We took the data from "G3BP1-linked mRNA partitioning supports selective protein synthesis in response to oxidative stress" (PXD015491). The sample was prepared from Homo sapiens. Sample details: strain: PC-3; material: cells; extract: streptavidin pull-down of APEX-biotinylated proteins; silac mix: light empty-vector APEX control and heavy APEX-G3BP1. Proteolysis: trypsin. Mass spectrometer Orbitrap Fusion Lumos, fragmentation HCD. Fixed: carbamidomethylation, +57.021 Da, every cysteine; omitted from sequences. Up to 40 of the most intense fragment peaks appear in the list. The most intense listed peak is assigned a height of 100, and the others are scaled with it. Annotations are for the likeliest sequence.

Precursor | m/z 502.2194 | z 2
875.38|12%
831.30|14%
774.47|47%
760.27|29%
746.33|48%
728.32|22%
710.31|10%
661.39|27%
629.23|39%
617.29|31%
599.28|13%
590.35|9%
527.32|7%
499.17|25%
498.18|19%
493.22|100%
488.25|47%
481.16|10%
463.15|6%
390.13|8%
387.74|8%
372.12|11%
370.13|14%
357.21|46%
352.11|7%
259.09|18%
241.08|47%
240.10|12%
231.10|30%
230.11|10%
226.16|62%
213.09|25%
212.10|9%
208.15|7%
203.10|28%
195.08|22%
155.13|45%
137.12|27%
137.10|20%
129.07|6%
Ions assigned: 137.12 = y1-H2O, 155.13 = y1, 208.15 = y2-H2O, 226.16 = y2, 230.11 = a2, 231.10 = internal EE-CO, 240.10 = b2-H2O, 241.08 = b2-NH3, 259.09 = internal EE, 357.21 = y3, 370.13 = b3-NH3, 372.12 = internal EEM-H2O, 390.13 = internal EEM, 488.25 = y4, 493.22 = prec-H2O++, 498.18 = b4-H2O, 499.17 = b4-NH3, 599.28 = y5-H2O, 617.29 = y5, 629.23 = b5-H2O, 728.32 = y6-H2O, 746.33 = y6, 760.27 = b6-H2O, 831.30 = b7-H2O, 875.38 = y7
Best hit: QEEEMMAK(+8), confident, 99%
Mods: a heavy SILAC label on K8 | Formula: C33[13C]6H66N8[15N]2O16S2 | Precursor error: +0.1 ppm | Share of listed intensity explained: 75% | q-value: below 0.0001 | Protein's organism: Homo sapiens | Neutral mass: 1002.424 Da | Stretches of unproven order: none